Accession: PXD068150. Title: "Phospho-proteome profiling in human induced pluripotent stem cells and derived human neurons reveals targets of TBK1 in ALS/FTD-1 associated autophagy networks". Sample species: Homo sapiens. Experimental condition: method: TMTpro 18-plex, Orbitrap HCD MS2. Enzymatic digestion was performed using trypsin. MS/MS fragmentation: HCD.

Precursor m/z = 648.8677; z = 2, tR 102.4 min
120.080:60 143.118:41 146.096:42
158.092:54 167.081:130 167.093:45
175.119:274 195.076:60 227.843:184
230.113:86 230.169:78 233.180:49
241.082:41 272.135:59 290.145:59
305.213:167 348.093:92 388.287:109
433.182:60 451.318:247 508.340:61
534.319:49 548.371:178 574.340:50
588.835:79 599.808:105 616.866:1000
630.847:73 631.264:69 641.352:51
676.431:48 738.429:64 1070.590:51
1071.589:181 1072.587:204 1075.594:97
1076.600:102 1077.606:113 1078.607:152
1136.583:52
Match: [TMTpro]-TQM[Oxidation]ITINR
Assignment confidence: 90%
Formula: C48[13C]7H98N14[15N]2O17S
Monoisotopic mass: 1295.7192 Da
Mass error: +1.3 ppm
Share of listed intensity explained: 34%
Bond coverage: 2 of 7
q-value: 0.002
From protein: Cell division cycle and apoptosis regulator protein 1 (CCAR1, Q8IX12)
Residues whose order the peaks leave open: T1-Q2, M3-N7
Annotated peaks:
158.092 y(1)-NH3
175.119 y(1)
272.135 y(2)-NH3
305.213 tag ion
534.319 b(2)
616.866 p-CH4SO²⁺